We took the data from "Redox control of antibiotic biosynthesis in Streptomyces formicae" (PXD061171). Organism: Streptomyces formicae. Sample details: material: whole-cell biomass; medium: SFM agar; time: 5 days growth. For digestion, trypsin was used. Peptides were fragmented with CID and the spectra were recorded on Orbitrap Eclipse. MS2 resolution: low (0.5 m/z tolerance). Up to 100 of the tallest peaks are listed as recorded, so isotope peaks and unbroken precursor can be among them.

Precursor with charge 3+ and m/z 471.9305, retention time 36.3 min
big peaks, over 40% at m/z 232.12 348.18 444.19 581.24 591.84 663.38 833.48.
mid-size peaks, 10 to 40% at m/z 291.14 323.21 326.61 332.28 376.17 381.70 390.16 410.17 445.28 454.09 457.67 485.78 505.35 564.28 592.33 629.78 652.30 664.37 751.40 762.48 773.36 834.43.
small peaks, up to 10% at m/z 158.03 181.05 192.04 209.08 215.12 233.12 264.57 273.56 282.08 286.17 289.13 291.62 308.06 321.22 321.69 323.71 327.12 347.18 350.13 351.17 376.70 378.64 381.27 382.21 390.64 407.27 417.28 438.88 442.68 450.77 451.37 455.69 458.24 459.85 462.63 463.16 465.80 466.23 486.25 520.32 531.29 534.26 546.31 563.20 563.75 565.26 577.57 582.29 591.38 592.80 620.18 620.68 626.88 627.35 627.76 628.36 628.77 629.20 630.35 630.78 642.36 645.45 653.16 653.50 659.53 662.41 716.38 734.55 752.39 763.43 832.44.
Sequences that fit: {"[+304.2071]-GTTVVAHPDGR": "99%"}
PTMs: a TMTpro tag on the N-terminus; Molecular formula: C54[13C]7H101N17[15N]2O19; Mass error: +0.0 ppm; Matched intensity: 59%; Backbone bonds with an ion: 8 of 10; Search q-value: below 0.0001; Precursor neutral mass: 1412.770 Da; Stretches of unproven order: G1-T2, G10-R11
Fragment matches: 444.19 (y4), 591.84 (b9(2+)), 232.12 (y2), 833.48 (b6), 663.38 (b4), 581.24 (y5), 485.78 (b7(2+)), 652.30 (y6), 381.70 (b5(2+)), 291.14 (y5(2+)), 762.48 (b5), 564.28 (b3), 376.17 (y7(2+)), 834.43 (b6 M+1), 332.28 (b4(2+)), 751.40 (y7), 326.61 (y6(2+)), 664.37 (b4 M+1), 546.31 (b3-H2O), 463.16 (b2), 582.29 (y5 M+1), 763.43 (b5 M+1), 565.26 (b3 M+1), 653.16 (y6 M+1), 752.39 (y7 M+1), 215.12 (y2-NH3), 347.18 (y3)